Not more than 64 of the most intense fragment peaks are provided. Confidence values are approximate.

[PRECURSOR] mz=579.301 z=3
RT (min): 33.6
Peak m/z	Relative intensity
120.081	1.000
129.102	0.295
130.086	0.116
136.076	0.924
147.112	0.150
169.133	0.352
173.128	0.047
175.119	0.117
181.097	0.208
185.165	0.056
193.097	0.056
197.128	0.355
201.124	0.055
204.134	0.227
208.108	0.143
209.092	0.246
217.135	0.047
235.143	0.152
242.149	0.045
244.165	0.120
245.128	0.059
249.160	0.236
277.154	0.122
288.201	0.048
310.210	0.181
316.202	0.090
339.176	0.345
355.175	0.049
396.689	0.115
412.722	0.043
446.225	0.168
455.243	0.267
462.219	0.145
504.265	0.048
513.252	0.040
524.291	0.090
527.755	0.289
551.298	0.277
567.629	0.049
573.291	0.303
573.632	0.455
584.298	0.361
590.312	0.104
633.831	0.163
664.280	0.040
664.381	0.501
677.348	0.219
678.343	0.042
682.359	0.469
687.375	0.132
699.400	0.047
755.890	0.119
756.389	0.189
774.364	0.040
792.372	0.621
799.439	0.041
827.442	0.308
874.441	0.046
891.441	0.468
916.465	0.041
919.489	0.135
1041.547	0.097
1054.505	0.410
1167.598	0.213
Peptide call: QPFPVIYVDSKEEGK
Assignment confidence: 99%
Alternative assignments: -
Modifications: none
Calculated monoisotopic mass: 1734.8829 Da
Source protein: Asparagine--tRNA ligase, cytoplasmic (NEZAVI_LOCUS14641, A0A9P0HSB9)
Residues: 50-64
Species: Nezara viridula
Peaks accounted for: 147.112 y1, 204.134 y2, 462.219 y4, 590.312 y5, 677.348 y6, 339.176 y6^2+, 792.372 y7, 396.689 y7^2+, 891.441 y8, 446.225 y8^2+, 1054.505 y9, 527.755 y9^2+, 1167.598 y10, 584.298 y10^2+, 633.831 y11^2+, 682.359 y12^2+, 455.243 y12^3+, 755.890 y13^2+, 504.265 y13^3+, 129.102 y1-H2O, 130.086 y1-NH3, 774.364 y7-H2O, 208.108 b2-H2O, 209.092 b2-NH3, 355.175 b3-H2O, 551.298 b5-H2O, 664.381 b6-H2O, 827.442 b7-H2O, 1041.547 b9-H2O, 573.291 parent-H2O^3+, 573.632 parent-NH3^3+, 169.133 int(PV-CO), 197.128 int(PV), 217.135 int(PF-CO), 245.128 int(PF), 249.160 int(IY-CO), 277.154 int(IY), 310.210 int(PVI), 687.375 int(PVIYVD), 120.081 Imm-F, 136.076 Imm-Y, 756.389 y13^2+ isotope

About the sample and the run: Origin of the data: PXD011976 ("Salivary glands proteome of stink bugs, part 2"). In terms of species, the sample is from Nezara viridula. The proteins underwent trypsin digestion. Acquisition instrument: Q Exactive Plus.